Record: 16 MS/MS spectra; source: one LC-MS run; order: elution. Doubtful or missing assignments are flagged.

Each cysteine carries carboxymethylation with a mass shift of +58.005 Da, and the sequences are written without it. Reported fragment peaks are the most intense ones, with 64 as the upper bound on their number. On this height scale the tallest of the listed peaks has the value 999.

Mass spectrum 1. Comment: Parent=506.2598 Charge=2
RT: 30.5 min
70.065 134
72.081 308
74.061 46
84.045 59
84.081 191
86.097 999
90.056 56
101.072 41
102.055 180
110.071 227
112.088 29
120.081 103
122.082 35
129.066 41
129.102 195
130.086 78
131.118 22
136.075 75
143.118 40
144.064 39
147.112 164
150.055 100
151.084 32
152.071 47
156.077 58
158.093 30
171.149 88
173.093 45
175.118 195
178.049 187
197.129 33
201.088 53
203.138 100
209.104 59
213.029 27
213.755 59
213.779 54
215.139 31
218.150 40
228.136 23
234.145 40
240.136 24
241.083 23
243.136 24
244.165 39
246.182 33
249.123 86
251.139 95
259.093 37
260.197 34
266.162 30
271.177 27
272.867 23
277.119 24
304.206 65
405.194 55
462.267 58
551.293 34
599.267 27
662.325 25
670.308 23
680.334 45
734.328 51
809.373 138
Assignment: HKDVAEEIA
Confidence: 0.60
Next best: another sequence or form 0.40
Peak annotations: 90.056: y(1), 203.138: y(2), 266.162: b(2), 551.293: b(5), 680.334: b(6), 809.373: b(7), 405.194: b(7)++, 662.325: b(6)-H2O, 72.081: imm V, 84.045: imm E-H2O, 84.081: imm K-NH3, 86.097: imm L/I, 102.055: imm E, 110.071: imm H

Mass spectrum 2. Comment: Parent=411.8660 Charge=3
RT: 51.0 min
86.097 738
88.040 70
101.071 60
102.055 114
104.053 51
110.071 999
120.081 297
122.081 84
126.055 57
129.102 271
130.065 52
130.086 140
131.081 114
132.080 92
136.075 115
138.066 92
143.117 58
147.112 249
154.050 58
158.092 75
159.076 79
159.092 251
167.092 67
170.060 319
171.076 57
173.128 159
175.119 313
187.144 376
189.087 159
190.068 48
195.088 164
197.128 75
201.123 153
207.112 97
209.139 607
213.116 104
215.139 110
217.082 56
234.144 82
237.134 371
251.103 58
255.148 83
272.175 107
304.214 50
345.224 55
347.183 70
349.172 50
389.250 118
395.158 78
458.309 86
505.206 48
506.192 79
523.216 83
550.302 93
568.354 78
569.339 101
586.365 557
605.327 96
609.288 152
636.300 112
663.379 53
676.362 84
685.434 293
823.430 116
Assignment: SEGHFASETIR
Confidence: 0.80
Next best: another sequence or form 0.20
Peak annotations: 175.119: y(1), 389.250: y(3), 605.327: y(5), 676.362: y(6), 823.430: y(7), 217.082: b(2), 158.092: y(1)-NH3, 189.087: a(2), 86.097: imm L/I, 102.055: imm E, 110.071: imm H, 120.081: imm F

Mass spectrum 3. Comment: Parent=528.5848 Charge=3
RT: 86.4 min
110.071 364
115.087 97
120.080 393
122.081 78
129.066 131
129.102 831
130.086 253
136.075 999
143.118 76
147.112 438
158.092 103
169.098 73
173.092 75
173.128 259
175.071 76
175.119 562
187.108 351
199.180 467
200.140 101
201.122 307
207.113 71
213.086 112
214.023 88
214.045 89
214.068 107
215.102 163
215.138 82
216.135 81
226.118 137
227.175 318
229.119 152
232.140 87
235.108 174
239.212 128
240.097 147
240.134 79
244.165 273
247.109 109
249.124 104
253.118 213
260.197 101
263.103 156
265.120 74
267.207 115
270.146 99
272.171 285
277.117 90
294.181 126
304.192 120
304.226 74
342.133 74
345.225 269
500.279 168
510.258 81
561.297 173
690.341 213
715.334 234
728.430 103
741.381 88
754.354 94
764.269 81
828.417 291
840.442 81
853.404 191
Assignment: QETENKYETDLGR via the M+1 peak
Confidence: 0.99
Peak annotations: 175.119: y(1), 232.140: y(2), 345.225: y(3), 561.297: y(5), 690.341: y(6), 853.404: y(7), 158.092: y(1)-NH3, 240.097: b(2)-H2O, 342.133: b(3)-NH3, 136.075: imm Y

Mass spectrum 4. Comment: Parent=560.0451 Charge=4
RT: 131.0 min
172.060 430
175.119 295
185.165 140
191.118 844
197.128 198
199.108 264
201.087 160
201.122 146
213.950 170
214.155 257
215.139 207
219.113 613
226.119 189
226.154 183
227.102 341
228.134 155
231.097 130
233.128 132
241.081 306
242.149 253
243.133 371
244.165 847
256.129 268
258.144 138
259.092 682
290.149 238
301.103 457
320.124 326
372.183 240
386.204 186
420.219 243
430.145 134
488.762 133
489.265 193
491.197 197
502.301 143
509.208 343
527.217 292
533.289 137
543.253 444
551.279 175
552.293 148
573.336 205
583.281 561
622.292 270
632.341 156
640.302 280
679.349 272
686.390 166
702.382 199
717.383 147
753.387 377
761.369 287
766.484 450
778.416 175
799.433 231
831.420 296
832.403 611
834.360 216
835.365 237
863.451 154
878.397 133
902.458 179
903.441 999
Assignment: GGHSSTLPESFENKPSKPIPK
Confidence: 0.90
Peak annotations: 244.165: y(2), 766.484: y(7), 686.390: y(12)++, 799.433: y(14)++, 533.289: y(14)+++, 527.217: b(6), 640.302: b(7), 226.154: y(2)-H2O, 509.208: b(6)-H2O, 622.292: b(7)-H2O

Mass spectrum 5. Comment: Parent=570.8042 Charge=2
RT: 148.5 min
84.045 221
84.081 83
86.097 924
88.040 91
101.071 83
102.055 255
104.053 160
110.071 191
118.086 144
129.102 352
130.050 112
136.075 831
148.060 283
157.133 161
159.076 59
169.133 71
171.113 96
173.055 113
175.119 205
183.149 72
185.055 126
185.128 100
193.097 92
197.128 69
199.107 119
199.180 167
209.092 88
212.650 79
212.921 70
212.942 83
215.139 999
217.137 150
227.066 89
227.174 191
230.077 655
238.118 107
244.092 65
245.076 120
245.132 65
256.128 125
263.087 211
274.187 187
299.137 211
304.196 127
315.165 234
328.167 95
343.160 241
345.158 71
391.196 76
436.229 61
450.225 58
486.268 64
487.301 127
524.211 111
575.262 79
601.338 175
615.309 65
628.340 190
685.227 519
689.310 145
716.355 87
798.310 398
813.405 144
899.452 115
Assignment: ALNDVAAPDVR
Confidence: 0.60
Next best: another sequence or form 0.40
Peak annotations: 175.119: y(1), 274.187: y(2), 486.268: y(4), 628.340: y(6), 185.128: b(2), 157.133: a(2), 86.097: imm L/I, 88.040: imm D

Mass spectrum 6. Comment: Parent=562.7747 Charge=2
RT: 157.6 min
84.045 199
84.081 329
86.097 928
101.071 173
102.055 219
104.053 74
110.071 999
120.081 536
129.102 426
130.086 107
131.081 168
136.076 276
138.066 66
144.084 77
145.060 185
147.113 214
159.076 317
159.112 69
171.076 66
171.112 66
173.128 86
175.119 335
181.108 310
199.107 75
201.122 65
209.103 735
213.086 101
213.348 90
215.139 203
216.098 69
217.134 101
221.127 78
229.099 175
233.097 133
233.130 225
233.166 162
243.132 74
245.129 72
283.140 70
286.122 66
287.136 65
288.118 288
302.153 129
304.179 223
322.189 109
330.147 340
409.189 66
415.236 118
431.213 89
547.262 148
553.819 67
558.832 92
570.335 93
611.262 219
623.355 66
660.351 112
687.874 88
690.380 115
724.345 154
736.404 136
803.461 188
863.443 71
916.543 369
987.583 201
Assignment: SAELLSAM[+15.9949]MR
Confidence: 0.35
Next best: SAELLSAMM[+15.9949]R 0.30; another sequence or form 0.35
These differ only in where the modification sits.
Peak annotations, assuming the first: 175.119: y(1), 611.262: y(5), 724.345: y(6), 159.076: b(2), 288.118: b(3), 547.262: y(5)-CH4SO, 660.351: y(6)-CH4SO, 131.081: a(2), 84.045: imm E-H2O, 86.097: imm L/I, 102.055: imm E, 104.053: imm M

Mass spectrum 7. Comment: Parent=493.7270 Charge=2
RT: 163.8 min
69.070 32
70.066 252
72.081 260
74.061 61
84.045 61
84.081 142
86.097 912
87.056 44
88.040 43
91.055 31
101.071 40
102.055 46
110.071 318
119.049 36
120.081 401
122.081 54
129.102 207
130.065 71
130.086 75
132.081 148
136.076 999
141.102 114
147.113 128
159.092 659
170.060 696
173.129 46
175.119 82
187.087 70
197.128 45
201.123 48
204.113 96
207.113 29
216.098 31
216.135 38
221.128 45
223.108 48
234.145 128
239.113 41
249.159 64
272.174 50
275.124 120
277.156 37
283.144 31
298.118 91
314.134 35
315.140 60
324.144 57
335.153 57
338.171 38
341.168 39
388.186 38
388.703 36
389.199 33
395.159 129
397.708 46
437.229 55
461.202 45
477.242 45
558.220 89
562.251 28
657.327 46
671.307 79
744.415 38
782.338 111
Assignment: WQIYCSK via the M+1 peak
Confidence: 0.95
Peak annotations: 147.113: y(1), 234.145: y(2), 395.159: y(3), 558.220: y(4), 671.307: y(5), 129.102: y(1)-H2O, 130.086: y(1)-NH3, 216.135: y(2)-H2O, 782.338: y(6)-NH3, 298.118: b(2)-NH3, 249.159: int(IY-CO), 277.156: int(IY), 84.045: imm Q-NH3, 84.081: imm K-NH3, 86.097: imm L/I, 101.071: imm Q, 136.076: imm Y, 159.092: imm W

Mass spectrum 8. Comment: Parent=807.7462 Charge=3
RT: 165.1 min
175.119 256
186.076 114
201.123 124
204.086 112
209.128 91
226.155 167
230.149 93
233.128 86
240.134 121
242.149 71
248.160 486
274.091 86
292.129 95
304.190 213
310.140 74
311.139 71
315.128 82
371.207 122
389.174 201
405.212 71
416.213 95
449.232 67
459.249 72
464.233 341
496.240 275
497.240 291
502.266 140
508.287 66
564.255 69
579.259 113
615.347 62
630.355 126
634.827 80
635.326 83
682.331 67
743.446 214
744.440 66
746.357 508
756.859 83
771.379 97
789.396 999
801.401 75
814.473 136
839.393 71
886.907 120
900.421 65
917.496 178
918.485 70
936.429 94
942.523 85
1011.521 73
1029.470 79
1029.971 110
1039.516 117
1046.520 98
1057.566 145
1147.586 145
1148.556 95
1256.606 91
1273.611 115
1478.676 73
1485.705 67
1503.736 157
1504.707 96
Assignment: KPYQLIAQDSETEKPIDSETK via the M+1 peak
Confidence: 0.99
Peak annotations: 248.160: y(2), 464.233: y(4), 579.259: y(5), 789.396: y(7), 917.496: y(8), 459.249: y(8)++, 1046.520: y(9), 1147.586: y(10), 682.331: y(12)++, 1478.676: y(13), 839.393: y(15)++, 226.155: b(2), 630.355: b(5), 743.446: b(6), 814.473: b(7), 942.523: b(8), 1057.566: b(9), 1503.736: b(13), 230.149: y(2)-H2O, 771.379: y(7)-H2O, 209.128: b(2)-NH3, 371.207: b(3)-H2O, 1256.606: b(11)-NH3, 1485.705: b(13)-H2O, 801.401: prec-H2O+++, 242.149: int(QL), 292.129: int(YQ), 315.128: int(AQD), 405.212: int(YQL), 502.266: int(PYQL), 615.347: int(PYQLI)

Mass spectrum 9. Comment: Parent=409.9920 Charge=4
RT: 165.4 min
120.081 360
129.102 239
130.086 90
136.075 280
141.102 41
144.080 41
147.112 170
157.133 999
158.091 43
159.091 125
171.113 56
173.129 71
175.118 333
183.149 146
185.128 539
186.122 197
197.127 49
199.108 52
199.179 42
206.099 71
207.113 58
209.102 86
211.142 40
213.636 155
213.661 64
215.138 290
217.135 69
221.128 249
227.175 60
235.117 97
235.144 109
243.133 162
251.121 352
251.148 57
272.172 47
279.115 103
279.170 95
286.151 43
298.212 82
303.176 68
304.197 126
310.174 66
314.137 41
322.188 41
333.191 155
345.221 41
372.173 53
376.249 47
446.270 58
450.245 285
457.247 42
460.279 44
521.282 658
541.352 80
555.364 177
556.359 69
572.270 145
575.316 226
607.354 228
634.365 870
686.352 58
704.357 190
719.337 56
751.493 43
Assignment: no peptide assigned

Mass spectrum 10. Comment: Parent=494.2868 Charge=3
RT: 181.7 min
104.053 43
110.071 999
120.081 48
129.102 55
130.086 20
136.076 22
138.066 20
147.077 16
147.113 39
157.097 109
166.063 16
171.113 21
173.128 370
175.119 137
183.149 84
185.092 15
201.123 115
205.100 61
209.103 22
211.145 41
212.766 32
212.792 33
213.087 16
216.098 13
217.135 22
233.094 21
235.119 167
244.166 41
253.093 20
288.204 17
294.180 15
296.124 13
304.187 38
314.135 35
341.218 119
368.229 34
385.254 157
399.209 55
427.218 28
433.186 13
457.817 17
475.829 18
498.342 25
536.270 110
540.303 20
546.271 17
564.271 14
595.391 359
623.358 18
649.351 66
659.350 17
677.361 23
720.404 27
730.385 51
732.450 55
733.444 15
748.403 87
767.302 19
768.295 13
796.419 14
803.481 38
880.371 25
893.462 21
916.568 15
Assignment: HPTDLLAHPIPIR via the M+1 peak
Confidence: 0.99
Peak annotations: 175.119: y(1), 288.204: y(2), 385.254: y(3), 498.342: y(4), 595.391: y(5), 732.450: y(6), 803.481: y(7), 916.568: y(8), 623.358: y(11)++, 235.119: b(2), 564.271: b(5), 677.361: b(6), 748.403: b(7), 368.229: y(3)-NH3, 433.186: b(4)-H2O, 546.271: b(5)-H2O, 659.350: b(6)-H2O, 730.385: b(7)-H2O, 720.404: a(7), 183.149: int(PI-CO), 209.103: int(AH), 211.145: int(PI), 296.124: int(PTD-H2O), 314.135: int(PTD), 427.218: int(PTDL), 540.303: int(PTDLL), 110.071: imm H

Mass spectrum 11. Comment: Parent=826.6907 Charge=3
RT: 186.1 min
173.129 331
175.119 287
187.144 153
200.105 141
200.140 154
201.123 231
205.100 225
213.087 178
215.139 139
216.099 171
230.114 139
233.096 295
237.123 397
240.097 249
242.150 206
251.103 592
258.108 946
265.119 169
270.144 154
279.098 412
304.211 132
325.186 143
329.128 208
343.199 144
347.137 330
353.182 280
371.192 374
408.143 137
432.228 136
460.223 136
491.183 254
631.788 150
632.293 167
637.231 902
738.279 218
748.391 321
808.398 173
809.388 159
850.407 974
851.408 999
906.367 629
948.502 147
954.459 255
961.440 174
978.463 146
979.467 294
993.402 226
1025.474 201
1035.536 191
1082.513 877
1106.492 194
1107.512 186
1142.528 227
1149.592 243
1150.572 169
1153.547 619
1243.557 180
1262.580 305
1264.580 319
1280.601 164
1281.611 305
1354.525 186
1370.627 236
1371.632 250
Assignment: MTNLQAAQGHASCLSPATPCCAK via the M+1 peak
Confidence: 0.90
Peak annotations: 637.231: y(5), 738.279: y(6), 906.367: y(8), 993.402: y(9), 1106.492: y(10), 1354.525: y(12), 233.096: b(2), 347.137: b(3), 460.223: b(4), 200.140: y(2)-H2O, 201.123: y(2)-NH3, 329.128: b(3)-H2O, 205.100: a(2), 432.228: a(4), 270.144: int(PAT)

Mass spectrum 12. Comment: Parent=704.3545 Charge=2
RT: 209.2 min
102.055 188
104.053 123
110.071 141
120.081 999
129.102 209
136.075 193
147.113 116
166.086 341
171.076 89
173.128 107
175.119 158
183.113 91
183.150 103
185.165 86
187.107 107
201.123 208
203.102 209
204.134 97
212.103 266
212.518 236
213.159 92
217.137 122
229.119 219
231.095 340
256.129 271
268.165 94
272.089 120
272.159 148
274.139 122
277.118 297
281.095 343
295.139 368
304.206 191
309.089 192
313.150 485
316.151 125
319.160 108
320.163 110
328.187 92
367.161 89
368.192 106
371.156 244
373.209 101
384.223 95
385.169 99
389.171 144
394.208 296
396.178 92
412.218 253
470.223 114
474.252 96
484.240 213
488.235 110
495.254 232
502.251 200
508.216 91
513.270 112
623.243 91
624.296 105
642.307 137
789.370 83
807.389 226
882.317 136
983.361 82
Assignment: LDSSVVPNTVTEF
Confidence: 0.99
Peak annotations: 166.086: y(1), 396.178: y(3), 807.389: y(7), 229.119: b(2), 316.151: b(3), 502.251: b(5), 277.118: y(2)-H2O, 789.370: y(7)-H2O, 385.169: b(4)-H2O, 484.240: b(5)-H2O, 201.123: a(2), 256.129: int(SSV-H2O), 274.139: int(SSV), 295.139: int(PNT-H2O), 313.150: int(PNT), 373.209: int(SSVV), 389.171: int(DSSV), 412.218: int(VPNT), 513.270: int(PNTVT), 642.307: int(PNTVTE), 102.055: imm E, 120.081: imm F

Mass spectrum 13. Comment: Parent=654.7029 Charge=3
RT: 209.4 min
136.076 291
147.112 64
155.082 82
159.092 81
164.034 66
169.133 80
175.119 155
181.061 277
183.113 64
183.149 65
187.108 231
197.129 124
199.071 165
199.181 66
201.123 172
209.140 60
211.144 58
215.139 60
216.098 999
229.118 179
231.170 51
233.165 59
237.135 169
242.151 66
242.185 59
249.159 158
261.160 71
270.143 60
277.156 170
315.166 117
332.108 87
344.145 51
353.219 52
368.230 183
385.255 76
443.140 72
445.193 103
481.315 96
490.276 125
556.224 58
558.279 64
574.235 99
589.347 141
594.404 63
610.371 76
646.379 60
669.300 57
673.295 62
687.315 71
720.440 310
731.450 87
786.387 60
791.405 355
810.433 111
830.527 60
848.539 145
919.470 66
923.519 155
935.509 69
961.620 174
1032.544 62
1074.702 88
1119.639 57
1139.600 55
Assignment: SQVETDDLILKPGVVHVI
Confidence: 0.99
Peak annotations: 231.170: y(2), 368.230: y(3), 720.440: y(7), 848.539: y(8), 961.620: y(9), 481.315: y(9)++, 1074.702: y(10), 594.404: y(11)++, 216.098: b(2), 315.166: b(3), 199.071: b(2)-NH3, 332.108: int(TDD), 344.145: int(DDL), 353.219: int(PGVV), 445.193: int(VETD), 490.276: int(PGVVH), 589.347: int(PGVVHV)

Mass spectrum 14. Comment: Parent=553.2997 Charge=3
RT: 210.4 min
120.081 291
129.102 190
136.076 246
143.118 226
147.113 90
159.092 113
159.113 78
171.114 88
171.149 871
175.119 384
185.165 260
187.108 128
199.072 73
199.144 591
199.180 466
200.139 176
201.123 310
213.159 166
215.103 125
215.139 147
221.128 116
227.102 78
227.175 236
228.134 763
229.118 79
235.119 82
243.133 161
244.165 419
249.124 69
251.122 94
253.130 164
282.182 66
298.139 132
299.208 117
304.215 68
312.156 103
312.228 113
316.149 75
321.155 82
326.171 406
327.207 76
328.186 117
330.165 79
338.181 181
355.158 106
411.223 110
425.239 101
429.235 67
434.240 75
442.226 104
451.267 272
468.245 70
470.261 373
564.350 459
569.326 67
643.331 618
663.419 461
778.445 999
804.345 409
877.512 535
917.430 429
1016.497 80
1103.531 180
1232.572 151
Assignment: VVIIESVLCPSHFR via the M+1 peak
Confidence: 0.99
Peak annotations: 175.119: y(1), 643.331: y(5), 804.345: y(6), 917.430: y(7), 1016.497: y(8), 1103.531: y(9), 1232.572: y(10), 199.144: b(2), 312.228: b(3), 171.149: a(2), 298.139: int(ESV-H2O), 312.156: int(IES-H2O), 316.149: int(ESV), 330.165: int(IES), 429.235: int(IESV), 120.081: imm F

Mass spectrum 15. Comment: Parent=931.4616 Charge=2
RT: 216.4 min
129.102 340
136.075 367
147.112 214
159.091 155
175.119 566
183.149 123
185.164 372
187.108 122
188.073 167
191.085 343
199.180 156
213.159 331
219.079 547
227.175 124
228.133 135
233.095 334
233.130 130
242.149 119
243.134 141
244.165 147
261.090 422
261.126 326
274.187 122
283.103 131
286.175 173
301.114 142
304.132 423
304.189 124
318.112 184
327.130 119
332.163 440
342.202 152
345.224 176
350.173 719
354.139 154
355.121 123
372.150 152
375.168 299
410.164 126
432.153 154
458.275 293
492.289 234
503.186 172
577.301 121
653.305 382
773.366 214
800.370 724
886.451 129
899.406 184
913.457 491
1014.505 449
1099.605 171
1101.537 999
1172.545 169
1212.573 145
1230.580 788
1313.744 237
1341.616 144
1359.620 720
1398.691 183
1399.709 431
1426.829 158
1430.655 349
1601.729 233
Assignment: VIESTQDLGNDLAGVM[+15.9949]AL
Confidence: 0.90
Peak annotations: 350.173: y(3), 577.301: y(6), 213.159: b(2), 342.202: b(3), 773.366: b(7), 886.451: b(8), 1172.545: b(11), 286.175: y(3)-CH4SO, 332.163: y(3)-H2O, 185.164: a(2)

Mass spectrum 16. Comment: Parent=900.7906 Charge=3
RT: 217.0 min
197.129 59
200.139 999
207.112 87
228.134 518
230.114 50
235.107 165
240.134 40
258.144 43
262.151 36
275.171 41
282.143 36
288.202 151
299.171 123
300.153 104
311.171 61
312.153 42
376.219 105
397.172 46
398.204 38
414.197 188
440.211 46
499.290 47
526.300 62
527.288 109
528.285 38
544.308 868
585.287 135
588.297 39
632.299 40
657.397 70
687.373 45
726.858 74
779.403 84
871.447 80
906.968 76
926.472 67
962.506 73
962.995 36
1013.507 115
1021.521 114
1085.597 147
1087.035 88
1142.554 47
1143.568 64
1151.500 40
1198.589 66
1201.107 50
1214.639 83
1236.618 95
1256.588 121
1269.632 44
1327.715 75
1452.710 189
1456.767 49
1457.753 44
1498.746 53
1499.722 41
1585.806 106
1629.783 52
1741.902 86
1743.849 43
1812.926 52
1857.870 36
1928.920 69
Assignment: NIADLMTQAGVEELEGENKIPATQK via the M+1 peak
Confidence: 0.99
Peak annotations: 275.171: y(2), 376.219: y(3), 544.308: y(5), 657.397: y(6), 1085.597: y(10), 1214.639: y(11), 1327.715: y(12), 1456.767: y(13), 1585.806: y(14), 1741.902: y(16), 871.447: y(16)++, 1812.926: y(17), 906.968: y(17)++, 1021.521: y(19)++, 1087.035: y(20)++, 1143.568: y(21)++, 1201.107: y(22)++, 1236.618: y(23)++, 228.134: b(2), 299.171: b(3), 414.197: b(4), 527.288: b(5), 258.144: y(2)-NH3, 526.300: y(5)-H2O, 282.143: b(3)-NH3, 397.172: b(4)-NH3, 200.139: a(2), 499.290: a(5), 230.114: int(TQ), 300.153: int(IAD), 398.204: int(PATQ)

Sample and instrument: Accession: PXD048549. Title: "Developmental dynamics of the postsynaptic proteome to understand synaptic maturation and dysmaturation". The study covers Callithrix jacchus and Mus musculus. The study tracks how the protein composition of the postsynaptic density changes during brain development in mice (2 to 12 weeks) and common marmosets (0 to 24 months) using label-free proteomics of purified postsynaptic density fractions. This dataset holds a single marmoset brain run, so it supports no within-dataset comparison. Sample details: health: normal; time: adult; extract: postsynaptic density fraction. The proteins were cleaved with trypsin. How were the spectra acquired? On Q Exactive HF-X, using HCD.